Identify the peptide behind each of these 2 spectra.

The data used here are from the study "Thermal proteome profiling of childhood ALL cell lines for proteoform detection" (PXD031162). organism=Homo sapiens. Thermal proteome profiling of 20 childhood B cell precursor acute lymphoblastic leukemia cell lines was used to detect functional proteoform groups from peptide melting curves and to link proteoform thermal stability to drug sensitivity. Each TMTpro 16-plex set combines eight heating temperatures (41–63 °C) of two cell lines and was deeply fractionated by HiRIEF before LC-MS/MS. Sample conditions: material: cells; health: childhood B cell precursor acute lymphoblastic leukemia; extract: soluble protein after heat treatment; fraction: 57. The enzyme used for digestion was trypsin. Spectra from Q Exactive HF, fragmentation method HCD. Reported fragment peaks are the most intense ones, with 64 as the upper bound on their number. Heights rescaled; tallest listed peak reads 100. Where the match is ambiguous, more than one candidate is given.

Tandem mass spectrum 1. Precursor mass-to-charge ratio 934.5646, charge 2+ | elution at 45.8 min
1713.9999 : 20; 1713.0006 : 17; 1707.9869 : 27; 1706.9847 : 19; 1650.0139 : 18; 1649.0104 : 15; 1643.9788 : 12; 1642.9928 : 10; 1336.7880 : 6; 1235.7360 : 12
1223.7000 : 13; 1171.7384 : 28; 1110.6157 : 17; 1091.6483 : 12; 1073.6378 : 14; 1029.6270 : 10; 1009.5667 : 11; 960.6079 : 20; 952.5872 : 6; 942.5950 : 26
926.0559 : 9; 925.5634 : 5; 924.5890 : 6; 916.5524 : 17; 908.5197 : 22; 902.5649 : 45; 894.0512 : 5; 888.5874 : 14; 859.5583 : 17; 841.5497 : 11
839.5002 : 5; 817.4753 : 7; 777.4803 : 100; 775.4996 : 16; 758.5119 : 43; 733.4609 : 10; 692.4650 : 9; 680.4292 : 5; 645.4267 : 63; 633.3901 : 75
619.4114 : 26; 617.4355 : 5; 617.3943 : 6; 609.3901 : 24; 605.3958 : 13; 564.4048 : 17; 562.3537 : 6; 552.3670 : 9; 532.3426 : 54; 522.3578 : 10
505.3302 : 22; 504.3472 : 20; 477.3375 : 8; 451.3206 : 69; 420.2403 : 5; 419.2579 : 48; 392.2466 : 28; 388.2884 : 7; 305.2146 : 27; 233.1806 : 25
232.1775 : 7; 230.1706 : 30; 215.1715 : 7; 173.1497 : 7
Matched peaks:
451.3206 y1 +K[+304.2071]
552.3670 y2 +T
609.3901 y3 +G
680.4292 y4 +A
777.4803 y5 +P
908.5197 y6 +M
1009.5667 y7 +T
1110.6157 y8 +T
1223.7000 y9 +L
1336.7880 y10 +I
419.2579 b1 +[+304.2071]-N
532.3426 b2 +I
645.4267 b3 +I
758.5119 b4 +L
859.5583 b5 +T
960.6079 b6 +T
1091.6483 b7 +M
841.5497 b5-H2O
942.5950 b6-H2O
1073.6378 b7-H2O
504.3472 a2
617.4355 a3
925.5634 precursor-H2O(2+)
926.0559 precursor-NH3(2+)
305.2146 whole tag
Call: [+304.2071]-NIILTTMPAGTK[+304.2071] (99%)
Modified residues: a TMTpro tag on the N-terminus and a TMTpro tag on K12
Chemical formula: C71[13C]14H148N16[15N]4O23S
Intensity explained: 51%
Protein match: Nuclear factor related to kappa-B-binding protein (NFRKB, Q6P4R8)
Protein positions: 1220-1231
Neutral mass: 1867.115 Da

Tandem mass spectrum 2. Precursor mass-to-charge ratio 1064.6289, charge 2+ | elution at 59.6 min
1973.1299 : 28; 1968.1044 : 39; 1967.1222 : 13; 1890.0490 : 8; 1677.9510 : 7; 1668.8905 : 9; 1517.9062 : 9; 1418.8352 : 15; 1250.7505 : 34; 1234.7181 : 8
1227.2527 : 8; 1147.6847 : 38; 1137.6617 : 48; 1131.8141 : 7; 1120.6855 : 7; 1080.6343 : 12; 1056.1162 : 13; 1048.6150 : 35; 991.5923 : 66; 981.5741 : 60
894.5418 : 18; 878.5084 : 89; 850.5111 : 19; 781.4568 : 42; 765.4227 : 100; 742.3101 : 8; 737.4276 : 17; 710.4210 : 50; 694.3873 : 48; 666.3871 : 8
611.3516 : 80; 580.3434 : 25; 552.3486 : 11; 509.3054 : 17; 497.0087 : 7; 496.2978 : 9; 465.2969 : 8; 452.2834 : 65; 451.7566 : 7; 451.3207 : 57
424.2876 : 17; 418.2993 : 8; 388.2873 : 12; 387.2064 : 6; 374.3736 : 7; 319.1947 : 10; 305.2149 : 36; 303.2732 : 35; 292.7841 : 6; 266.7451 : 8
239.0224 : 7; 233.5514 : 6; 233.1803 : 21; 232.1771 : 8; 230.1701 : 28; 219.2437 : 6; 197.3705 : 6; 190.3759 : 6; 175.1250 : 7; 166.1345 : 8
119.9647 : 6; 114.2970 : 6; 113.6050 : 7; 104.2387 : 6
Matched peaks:
451.3207 y1 +K[+304.2071]
611.3516 y2 +C[+57.0215]
710.4210 y3 +V
781.4568 y4 +A
894.5418 y5 +L
981.5741 y6 +S
1080.6343 y7 +V
1137.6617 y8 +G
1250.7505 y9 +L
452.2834 b1 +[+304.2071]-F
509.3054 b2 +G
580.3434 b3 +A
694.3873 b4 +N
765.4227 b5 +A
878.5084 b6 +I
991.5923 b7 +L
1048.6150 b8 +G
1147.6847 b9 +V
1234.7181 b10 +S
1418.8352 b12 +LA
1517.9062 b13 +V
424.2876 a1
552.3486 a3
666.3871 a4
737.4276 a5
850.5111 a6
1056.1162 precursor-NH3(2+)
305.2149 whole tag
Call: [+304.2071]-FGANAILGVSLAVC[+57.0215]K[+304.2071] (99%)
Modified residues: a TMTpro tag on the N-terminus, carbamidomethylation on C14 and a TMTpro tag on K15
Chemical formula: C84[13C]14H164N20[15N]4O25S
Intensity explained: 73%
Neutral mass: 2127.243 Da